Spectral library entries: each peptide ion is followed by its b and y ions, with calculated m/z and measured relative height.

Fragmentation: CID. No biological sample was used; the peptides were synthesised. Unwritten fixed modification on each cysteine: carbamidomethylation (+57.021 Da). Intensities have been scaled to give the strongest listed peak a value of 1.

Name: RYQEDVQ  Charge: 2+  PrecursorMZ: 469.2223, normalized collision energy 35
1) (147.0764, 0.25) y1
2) (246.1448, 0.05) y2
3) (320.1717, 0.01) b2
4) (346.6536, 0.02) b5++
5) (361.1718, 0.03) y3
6) (396.1878, 0.12) b6++
7) (448.2303, 0.06) b3
8) (490.2144, 0.04) y4
9) (577.2729, 0.04) b4
10) (692.2998, 0.10) b5
11) (791.3682, 1.00) b6

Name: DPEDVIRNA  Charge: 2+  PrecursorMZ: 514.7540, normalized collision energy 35
1) (204.0979, 0.14) y2
2) (213.0870, 0.10) b2
3) (237.1452, 0.03) y4++
4) (342.1296, 0.25) b3
5) (344.1928, 0.02) y6++
6) (360.1990, 0.71) y3
7) (408.7141, 0.03) y7++
8) (413.2087, 0.22) b7++
9) (457.1565, 0.73) b4
10) (470.2302, 1.00) b8++
11) (473.2831, 0.85) y4
12) (556.2249, 0.70) b5
13) (572.3515, 0.42) y5
14) (669.3090, 0.39) b6
15) (687.3784, 0.58) y6
16) (816.4210, 0.20) y7
17) (825.4101, 0.49) b7
18) (939.4531, 0.05) b8

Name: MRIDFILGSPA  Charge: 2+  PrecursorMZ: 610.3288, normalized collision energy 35
1) (187.1077, 0.24) y2
2) (274.1397, 0.04) y3
3) (288.1489, 0.01) b2
4) (331.1612, 0.09) y4
5) (444.2453, 0.13) y5
6) (445.2519, 0.03) b7++
7) (473.7626, 0.02) b8++
8) (516.2599, 0.03) b4
9) (517.2786, 0.07) b9++
10) (544.8086, 0.01) y10++
11) (557.3293, 0.07) y6
12) (565.8050, 0.04) b10++
13) (663.3283, 0.03) b5
14) (704.3978, 0.02) y7
15) (776.4124, 0.24) b6
16) (889.4964, 0.35) b7
17) (932.5088, 0.02) y9
18) (946.5179, 0.10) b8
19) (1033.5499, 1.00) b9

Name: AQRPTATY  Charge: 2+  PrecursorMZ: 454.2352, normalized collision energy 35
1) (182.0812, 0.49) y1
2) (200.1030, 0.02) b2
3) (283.1288, 0.43) y2
4) (354.1660, 0.13) y3
5) (356.2041, 0.44) b3
6) (363.6983, 0.44) b7++
7) (552.2664, 0.41) y5
8) (554.3045, 0.11) b5
9) (625.3416, 0.55) b6
10) (708.3675, 0.10) y6
11) (726.3893, 1.00) b7

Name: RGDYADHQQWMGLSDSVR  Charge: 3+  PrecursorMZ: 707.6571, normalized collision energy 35
1) (274.1874, 0.04) y2
2) (282.1323, 0.02) b5++
3) (329.1568, 0.14) b3
4) (339.6457, 0.02) b6++
5) (361.2194, 0.24) y3
6) (367.1956, 0.04) y7++
7) (408.1752, 0.16) b7++
8) (432.7158, 0.02) y8++
9) (472.2045, 0.62) b8++
10) (476.2463, 0.12) y4
11) (492.2201, 0.05) b4
12) (525.7555, 0.08) y9++
13) (536.2338, 0.76) b9++
14) (563.2573, 0.41) b5
15) (589.7848, 0.07) y10++
16) (629.2734, 0.89) b10++
17) (653.8141, 0.28) y11++
18) (676.3624, 0.49) y6
19) (678.2842, 0.64) b6
20) (694.7936, 0.39) b11++
21) (722.3435, 0.18) y12++
22) (723.3044, 0.33) b12++
23) (733.3839, 1.00) y7
24) (779.8570, 0.14) y13++
25) (815.3431, 0.59) b7
26) (823.3624, 0.09) b14++
27) (864.4244, 0.75) y8
28) (880.8759, 0.20) b15++
29) (896.9072, 0.18) y15++
30) (924.3919, 0.12) b16++
31) (943.4017, 0.19) b8
32) (954.4207, 0.08) y16++
33) (973.9261, 0.08) b17++
34) (982.9314, 0.02) y17++
35) (1050.5037, 0.61) y9
36) (1071.4602, 0.08) b9
37) (1178.5623, 0.27) y10
38) (1257.5396, 0.01) b10
39) (1306.6208, 0.04) y11

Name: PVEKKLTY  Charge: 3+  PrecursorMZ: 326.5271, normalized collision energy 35
1) (182.0812, 0.50) y1
2) (197.1284, 0.20) b2
3) (283.1288, 0.09) y2
4) (291.6841, 0.06) b5++
5) (348.2262, 0.14) b6++
6) (391.2263, 0.09) y6++
7) (396.2129, 0.02) y3
8) (398.7500, 1.00) b7++
9) (440.7606, 0.48) y7++
10) (454.2660, 0.03) b4
11) (524.3079, 0.05) y4
12) (582.3610, 0.08) b5

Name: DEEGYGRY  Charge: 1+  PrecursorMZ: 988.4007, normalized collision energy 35
1) (431.1409, 0.01) b4
2) (558.2671, 0.01) y4
3) (615.2885, 0.38) y5
4) (744.3311, 0.34) y6
5) (807.3268, 0.14) b7
6) (873.3737, 1.00) y7

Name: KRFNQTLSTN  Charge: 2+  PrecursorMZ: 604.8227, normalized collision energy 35
1) (234.1084, 0.17) y2
2) (285.2033, 0.16) b2
3) (321.1405, 0.15) y3
4) (388.2141, 0.04) b6++
5) (432.2718, 0.06) b3
6) (434.2245, 0.05) y4
7) (444.7561, 0.22) b7++
8) (488.2722, 0.16) b8++
9) (535.2722, 0.11) y5
10) (538.7960, 0.72) b9++
11) (540.7753, 0.21) y9++
12) (546.3147, 0.16) b4
13) (663.3308, 0.02) y6
14) (674.3733, 0.27) b5
15) (775.4210, 0.21) b6
16) (777.3737, 0.07) y7
17) (888.5050, 1.00) b7
18) (924.4421, 0.04) y8
19) (975.5370, 0.24) b8
20) (1076.5847, 0.09) b9
21) (1080.5432, 0.09) y9

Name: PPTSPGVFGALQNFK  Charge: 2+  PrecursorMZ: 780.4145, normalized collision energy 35
1) (294.1812, 0.06) y2
2) (296.1605, 0.08) b3
3) (383.1925, 0.22) b4
4) (389.2163, 0.08) y7++
5) (408.2242, 0.20) y3
6) (462.7505, 0.08) y8++
7) (512.2847, 0.18) y9++
8) (536.2827, 0.28) y4
9) (537.2667, 0.20) b6
10) (540.7955, 0.08) y10++
11) (589.3218, 0.46) y11++
12) (632.8379, 0.20) y12++
13) (636.3351, 0.38) b7
14) (649.3668, 0.60) y5
15) (683.3617, 0.34) y13++
16) (720.4039, 0.42) y6
17) (731.8881, 1.00) y14++
18) (783.4036, 0.02) b8
19) (840.4250, 0.16) b9
20) (911.4622, 0.36) b10
21) (924.4938, 0.52) y8
22) (1023.5622, 0.12) y9
23) (1024.5463, 0.32) b11
24) (1080.5836, 0.18) y10
25) (1152.6047, 0.26) b12
26) (1177.6365, 0.86) y11
27) (1264.6685, 0.26) y12
28) (1266.6477, 0.16) b13
29) (1365.7162, 0.12) y13
30) (1413.7162, 0.16) b14
31) (1462.7689, 0.08) y14

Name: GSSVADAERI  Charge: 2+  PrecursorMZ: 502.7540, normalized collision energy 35
1) (288.2030, 0.16) y2
2) (331.1612, 0.16) b4
3) (387.2112, 0.06) y7++
4) (402.1983, 0.16) b5
5) (417.2456, 0.19) y3
6) (430.7273, 0.25) y8++
7) (437.2067, 0.88) b9++
8) (474.2433, 0.09) y9++
9) (488.2827, 0.28) y4
10) (588.2624, 0.06) b7
11) (603.3097, 0.53) y5
12) (674.3468, 1.00) y6
13) (717.3050, 0.09) b8
14) (773.4152, 0.09) y7
15) (860.4472, 0.06) y8
16) (873.4061, 0.19) b9

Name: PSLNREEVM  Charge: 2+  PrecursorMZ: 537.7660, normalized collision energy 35
1) (185.0921, 0.03) b2
2) (249.1267, 0.09) y2
3) (284.6637, 0.02) b5++
4) (298.1761, 0.03) b3
5) (332.1602, 0.03) y5++
6) (349.1850, 0.04) b6++
7) (378.1693, 0.01) y3
8) (389.1816, 0.05) y6++
9) (412.2191, 0.04) b4
10) (413.7063, 0.35) b7++
11) (445.7237, 0.08) y7++
12) (463.2405, 1.00) b8++
13) (489.2397, 0.09) y8++
14) (507.2119, 0.15) y4
15) (568.3202, 0.05) b5
16) (663.3130, 0.11) y5
17) (697.3628, 0.06) b6
18) (777.3560, 0.08) y6
19) (826.4053, 0.20) b7
20) (890.4400, 0.10) y7
21) (925.4738, 0.20) b8
22) (977.4720, 0.14) y8

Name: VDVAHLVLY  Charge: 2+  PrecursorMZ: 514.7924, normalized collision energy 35
1) (182.0812, 0.40) y1
2) (215.1026, 0.03) b2
3) (295.1652, 0.52) y2
4) (314.1711, 0.01) b3
5) (367.7134, 0.01) b7++
6) (394.2336, 0.01) y3
7) (407.7447, 0.02) y7++
8) (424.2554, 0.19) b8++
9) (507.3177, 0.01) y4
10) (522.2671, 0.01) b5
11) (635.3511, 0.06) b6
12) (644.3766, 0.01) y5
13) (715.4138, 0.03) y6
14) (734.4196, 0.74) b7
15) (814.4822, 0.08) y7
16) (847.5036, 1.00) b8
17) (929.5091, 0.01) y8

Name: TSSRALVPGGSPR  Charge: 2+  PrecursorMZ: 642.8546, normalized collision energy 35
1) (432.2201, 0.17) b4
2) (548.8147, 0.08) y11++
3) (570.2994, 1.00) y6
4) (616.3413, 0.17) b6
5) (669.3679, 0.17) y7
6) (715.4097, 0.50) b7
7) (782.4519, 0.17) y8
8) (853.4890, 0.42) y9
9) (1013.5374, 0.17) b11

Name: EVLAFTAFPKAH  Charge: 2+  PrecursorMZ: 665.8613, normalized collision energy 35
1) (227.1139, 0.07) y2
2) (229.1183, 0.08) b2
3) (342.2024, 0.12) b3
4) (355.2088, 0.05) y3
5) (386.2110, 0.05) y7++
6) (413.2395, 0.15) b4
7) (452.2616, 0.89) y4
8) (459.7452, 0.12) y8++
9) (495.2638, 0.23) y9++
10) (551.8058, 0.75) y10++
11) (552.8080, 0.05) b10++
12) (560.3079, 0.31) b5
13) (588.3266, 0.03) b11++
14) (599.3300, 0.73) y5
15) (601.3400, 0.16) y11++
16) (670.3671, 0.05) y6
17) (732.3926, 0.17) b7
18) (771.4148, 1.00) y7
19) (879.4611, 0.19) b8
20) (918.4832, 0.76) y8
21) (989.5203, 0.41) y9
22) (1102.6044, 0.13) y10
23) (1104.6088, 0.01) b10
24) (1175.6459, 0.32) b11